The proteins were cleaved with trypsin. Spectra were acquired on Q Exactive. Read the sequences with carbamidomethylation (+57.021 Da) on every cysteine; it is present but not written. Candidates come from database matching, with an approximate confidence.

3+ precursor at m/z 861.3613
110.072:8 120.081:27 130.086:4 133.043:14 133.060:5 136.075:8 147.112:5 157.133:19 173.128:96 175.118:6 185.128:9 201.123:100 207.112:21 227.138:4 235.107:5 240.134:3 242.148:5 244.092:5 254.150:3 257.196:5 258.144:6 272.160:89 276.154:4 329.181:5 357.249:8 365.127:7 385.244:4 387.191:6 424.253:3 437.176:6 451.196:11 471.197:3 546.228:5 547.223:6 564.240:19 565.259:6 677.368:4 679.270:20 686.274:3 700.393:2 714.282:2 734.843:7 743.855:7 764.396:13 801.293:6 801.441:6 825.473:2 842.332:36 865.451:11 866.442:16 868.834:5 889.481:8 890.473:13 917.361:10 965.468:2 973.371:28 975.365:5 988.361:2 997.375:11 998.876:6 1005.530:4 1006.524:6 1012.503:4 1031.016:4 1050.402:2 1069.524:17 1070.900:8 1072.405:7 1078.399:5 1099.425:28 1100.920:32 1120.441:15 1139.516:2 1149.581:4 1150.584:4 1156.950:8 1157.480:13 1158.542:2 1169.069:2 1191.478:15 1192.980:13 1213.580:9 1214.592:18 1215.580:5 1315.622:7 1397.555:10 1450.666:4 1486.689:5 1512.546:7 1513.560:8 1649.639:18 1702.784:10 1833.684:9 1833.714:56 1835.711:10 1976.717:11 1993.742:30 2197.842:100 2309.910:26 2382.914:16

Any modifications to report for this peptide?
Nope.

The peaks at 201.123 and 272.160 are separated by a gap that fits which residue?
The step is 71.037; alanine (A) has residue mass 71.037 and matches it.

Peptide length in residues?
It contains 22 residues.

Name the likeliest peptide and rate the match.
SLAIGFCPSHDGGYFMYDCQEK
Chance of being right: 0.99

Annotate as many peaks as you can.
m/z 2197.84: y18
m/z 201.12: b2
m/z 173.13: a2
m/z 272.16: b3
m/z 1833.71: y15
m/z 842.33: y6
m/z 1993.74: y16
m/z 973.37: y7
m/z 1099.43: y18²⁺
m/z 120.08: F immonium
m/z 679.27: y5
m/z 564.24: y4
m/z 157.13: int(LA-CO)
m/z 1649.64: y13
m/z 1120.44: y8
m/z 1191.48: y20²⁺
m/z 133.04: C(cam) immonium
m/z 1976.72: y16-NH3
m/z 997.38: y16²⁺
m/z 917.36: y15²⁺
m/z 1397.56: y11
m/z 185.13: int(LA)
m/z 136.08: Y immonium
m/z 357.25: a4
m/z 110.07: H immonium
m/z 365.13: int(GFC)
m/z 437.18: int(PSHD)
m/z 258.14: y2-H2O
m/z 546.23: y4-H2O
m/z 147.11: y1
m/z 868.83: y14²⁺
m/z 242.15: int(AIG)
m/z 276.15: y2
m/z 385.24: b4
m/z 130.09: y1-NH3
m/z 254.15: b3-H2O
m/z 424.25: b5-H2O

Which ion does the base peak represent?
The peak at m/z 2197.842 is y18: the last 18 residues (GFCPSHDGGYFMYDCQEK), charge 1+.

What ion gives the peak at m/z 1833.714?
m/z 1833.714 is due to y15, that is, the last 15 residues (PSHDGGYFMYDCQEK), charge 1+.

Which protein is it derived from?
MIP05510p (CG12973, Q9VP43), residues 1649 to 1670.